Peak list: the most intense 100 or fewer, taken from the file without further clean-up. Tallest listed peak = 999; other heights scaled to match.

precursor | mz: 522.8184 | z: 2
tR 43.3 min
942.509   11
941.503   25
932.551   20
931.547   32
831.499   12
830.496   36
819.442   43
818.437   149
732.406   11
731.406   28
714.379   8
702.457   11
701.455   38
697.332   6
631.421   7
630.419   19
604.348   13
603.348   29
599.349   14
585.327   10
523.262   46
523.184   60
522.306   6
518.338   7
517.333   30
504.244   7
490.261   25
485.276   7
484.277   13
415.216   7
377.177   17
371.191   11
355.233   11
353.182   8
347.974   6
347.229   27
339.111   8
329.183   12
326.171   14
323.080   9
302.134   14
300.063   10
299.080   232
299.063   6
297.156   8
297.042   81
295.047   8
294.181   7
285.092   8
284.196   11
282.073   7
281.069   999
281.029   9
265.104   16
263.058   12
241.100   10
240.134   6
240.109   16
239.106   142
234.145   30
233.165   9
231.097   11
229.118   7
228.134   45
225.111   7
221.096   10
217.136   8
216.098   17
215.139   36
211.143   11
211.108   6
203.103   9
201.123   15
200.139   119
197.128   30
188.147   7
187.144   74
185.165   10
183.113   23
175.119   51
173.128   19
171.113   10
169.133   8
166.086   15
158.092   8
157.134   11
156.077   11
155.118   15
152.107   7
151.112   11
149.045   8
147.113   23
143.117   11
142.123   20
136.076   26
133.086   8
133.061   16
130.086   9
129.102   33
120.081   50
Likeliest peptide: ITEAIGIISK, highly likely, 90%
Mods: none
Precursor error: -0.4 ppm
Intensity explained: 15%
Cleavages seen: 9 of 9
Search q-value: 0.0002
From protein: Condensin complex subunit 1 (NCAPD2, Q15021)
Protein positions: 634-643
Protein's organism: Homo sapiens
Precursor neutral mass: 1043.622 Da
Peak annotations: 187.144 [a2] | 701.455 [y7] | 215.139 [b2] | 830.496 [y8] | 129.102 [y1-H2O] | 931.547 [y9] | 234.145 [y2] | 197.128 [b2-H2O] | 517.333 [y5] | 347.229 [y3] | 147.113 [y1] | 932.551 [y9 isotope] | 630.419 [y6] | 326.171 [b3-H2O] | 831.499 [y8 isotope] | 702.457 [y7 isotope] | 585.327 [b6] | 130.086 [y1-NH3] | 631.421 [y6 isotope] | 518.338 [y5 isotope] | 188.147 [a2 isotope] | 415.216 [b4]

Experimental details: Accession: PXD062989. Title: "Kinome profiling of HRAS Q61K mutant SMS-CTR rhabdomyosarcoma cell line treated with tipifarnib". The sample was prepared from Homo sapiens. enzyme=trypsin. Instrument = Q Exactive HF; fragmentation = HCD.